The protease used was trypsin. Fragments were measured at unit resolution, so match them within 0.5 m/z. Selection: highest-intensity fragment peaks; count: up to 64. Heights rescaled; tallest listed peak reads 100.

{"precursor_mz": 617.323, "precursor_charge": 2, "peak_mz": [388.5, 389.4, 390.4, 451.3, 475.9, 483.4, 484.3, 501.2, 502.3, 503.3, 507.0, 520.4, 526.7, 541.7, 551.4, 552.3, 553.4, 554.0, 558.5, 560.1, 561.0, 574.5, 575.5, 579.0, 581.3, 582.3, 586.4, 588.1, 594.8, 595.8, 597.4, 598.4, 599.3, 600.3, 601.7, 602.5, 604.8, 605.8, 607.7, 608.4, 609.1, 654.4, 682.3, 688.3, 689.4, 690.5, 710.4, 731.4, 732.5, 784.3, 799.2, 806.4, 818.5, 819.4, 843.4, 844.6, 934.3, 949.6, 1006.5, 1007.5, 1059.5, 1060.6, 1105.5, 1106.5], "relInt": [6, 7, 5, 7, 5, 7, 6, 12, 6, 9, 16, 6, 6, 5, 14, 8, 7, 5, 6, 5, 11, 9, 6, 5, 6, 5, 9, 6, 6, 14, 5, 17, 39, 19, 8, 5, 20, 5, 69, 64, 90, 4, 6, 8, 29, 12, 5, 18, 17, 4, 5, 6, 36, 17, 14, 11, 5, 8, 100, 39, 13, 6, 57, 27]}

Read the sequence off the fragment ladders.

Precursor m/z 617.323, charge 2+, neutral mass 1232.631 Da.

The y ions, taken from the C-terminus, build up from water plus a proton (19.018):
y ion 389.4: +370.4 = a stretch that the mass alone does not identify
y ion 503.3: +113.9 = N
y ion 689.4: +186.1 = W
y ion 818.5: +129.1 = E
y ion 949.6: +131.1 = M
y ion 1006.5: +56.9 = G
y ion 1105.5: +99.0 = V
Last y ion to whole peptide (MH+): 128.1 = K/Q

We read the b series from the N-terminus, starting from a proton (1.007):
b ion 731.4: +730.4 = a stretch that the mass alone does not identify
b ion 1059.5: +328.1 = a stretch that the mass alone does not identify
Mass difference, last b ion to MH+ minus H2O: 156.1 = R

b 1059.5 plus y 389.4 differs from the neutral mass plus two protons by 214.3 = a gap consistent with D + V, or L/I + T

Result: (K/Q)VGMEWN<gap 214.3>R, incomplete where a mass is shown.

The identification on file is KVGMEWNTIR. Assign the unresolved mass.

214.3 Da is TI, whose residues add up to 214.132.
Calculated mass 1232.634 Da; observed 1232.631 Da.

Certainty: 99%
Fragment annotation: 389.4 y(3)+ | 503.3 y(4)+ | 608.4 parent-H2O++ | 689.4 y(5)+ | 690.5 y(5)+ iso1 | 731.4 b(6)+ | 818.5 y(6)+ | 819.4 y(6)+ iso1 | 949.6 y(7)+ | 1006.5 y(8)+ | 1007.5 y(8)+ iso1 | 1059.5 b(9)+ | 1060.6 b(9)+ iso1 | 1105.5 y(9)+ | 1106.5 y(9)+ iso1